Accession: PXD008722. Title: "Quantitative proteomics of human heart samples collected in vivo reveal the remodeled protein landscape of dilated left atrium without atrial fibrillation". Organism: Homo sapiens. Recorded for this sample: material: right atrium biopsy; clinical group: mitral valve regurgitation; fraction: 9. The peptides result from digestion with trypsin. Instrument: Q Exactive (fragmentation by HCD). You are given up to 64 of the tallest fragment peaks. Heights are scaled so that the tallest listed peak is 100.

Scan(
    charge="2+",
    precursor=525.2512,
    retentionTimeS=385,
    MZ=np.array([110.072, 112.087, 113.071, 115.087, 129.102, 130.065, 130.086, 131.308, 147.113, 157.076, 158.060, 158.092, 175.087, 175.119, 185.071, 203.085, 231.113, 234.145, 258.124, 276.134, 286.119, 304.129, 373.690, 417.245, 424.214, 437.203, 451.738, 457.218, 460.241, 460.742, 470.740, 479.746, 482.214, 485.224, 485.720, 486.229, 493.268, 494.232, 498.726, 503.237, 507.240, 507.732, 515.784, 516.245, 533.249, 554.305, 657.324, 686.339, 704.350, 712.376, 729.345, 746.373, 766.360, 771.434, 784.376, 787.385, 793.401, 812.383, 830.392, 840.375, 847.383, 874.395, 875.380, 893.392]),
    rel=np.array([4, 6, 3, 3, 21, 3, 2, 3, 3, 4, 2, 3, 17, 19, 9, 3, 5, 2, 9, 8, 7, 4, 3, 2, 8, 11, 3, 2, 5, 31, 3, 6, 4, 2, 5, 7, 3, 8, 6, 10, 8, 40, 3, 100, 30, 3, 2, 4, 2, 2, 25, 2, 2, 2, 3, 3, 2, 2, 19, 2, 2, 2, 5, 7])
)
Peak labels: 175.119 [y1] | 533.249 [y4] | 746.373 [y6] | 373.690 [y6++] | 424.214 [y7++] | 304.129 [b2] | 875.380 [b7] | 158.092 [y1-NH3] | 258.124 [y4-H2O++] | 729.345 [y6-NH3] | 830.392 [y7-NH3] | 286.119 [b2-H2O] | 175.087 [a1] | 276.134 [a2] | 847.383 [a7] | 516.245 [precursor-H2O++] | 112.087 [R-NH3 immonium]
Hits:
- W[+15.9949]TGRPTC[+57.0215]R | very likely
Modifications: oxidation on W1 and carbamidomethylation on C7
Precursor mass error: +0.6 ppm
Bonds covered: 4 of 7
Precursor neutral mass: 1048.488 Da